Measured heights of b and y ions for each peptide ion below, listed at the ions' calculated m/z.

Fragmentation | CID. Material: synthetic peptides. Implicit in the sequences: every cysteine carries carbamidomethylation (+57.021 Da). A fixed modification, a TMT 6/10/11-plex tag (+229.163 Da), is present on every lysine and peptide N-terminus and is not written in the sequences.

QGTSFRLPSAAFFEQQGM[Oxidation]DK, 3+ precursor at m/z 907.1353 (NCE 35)
376.2757  80 y1
673.3749  20 b11^2
695.3596  20 y4
746.9091  40 b12^2
820.4434  20 b13^2
948.9939  80 b15^2
1013.0232  100 b16^2
1041.5339  20 b17^2
1172.5651  100 b19^2
1181.5886  40 y19^2

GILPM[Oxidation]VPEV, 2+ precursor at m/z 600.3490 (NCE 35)
344.1816  67 y3
400.2757  1 b2
443.2500  3 y4
513.3598  13 b3
687.3382  11 y6
757.4479  5 b5
800.4222  1 y7
856.5164  100 b6

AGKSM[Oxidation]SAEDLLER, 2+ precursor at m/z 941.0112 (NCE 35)
301.2073  2 b1
358.2288  2 b2
417.2456  2 y3
530.3297  100 y4
540.2555  1 y9^2
618.8365  2 b8^2
645.3566  26 y5
676.3500  9 b9^2
715.4867  10 b3
732.8921  7 b10^2
762.4005  1 y11^2
774.3992  7 y6
789.4341  7 b11^2
790.9112  7 y12^2
802.5187  5 b4
845.4363  11 y7
853.9554  12 b12^2
949.5541  2 b5
1036.5862  1 b6
1079.5038  2 y9
1107.6233  2 b7
1166.5358  8 y10
1236.6659  16 b8
1351.6927  49 b9
1577.8610  4 b11
1580.8152  2 y12
1706.9036  10 b12

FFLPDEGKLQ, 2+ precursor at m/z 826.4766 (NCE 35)
377.2386  21 b1
459.7583  2 y6^2
508.2847  2 y7^2
524.3070  53 b2
617.4184  2 y3
637.3911  64 b3
638.3610  14 y9^2
674.4398  21 y4
696.9000  48 b8^2
734.4438  3 b4
753.4421  74 b9^2
803.4824  50 y5
849.4708  39 b5
918.5094  9 y6
978.5134  13 b6
1015.5621  100 y7
1035.5349  2 b7
1128.6462  19 y8
1275.7146  19 y9

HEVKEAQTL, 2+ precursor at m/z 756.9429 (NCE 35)
367.2291  12 b1
476.8026  11 b4^2
496.2717  18 b2
541.3240  40 b5^2
576.8425  34 b6^2
595.3401  9 b3
640.8718  100 b7^2
691.3956  42 b8^2
918.5458  13 y6
952.5980  2 b4
1017.6142  19 y7
1081.6406  2 b5
1146.6567  17 y8
1152.6777  4 b6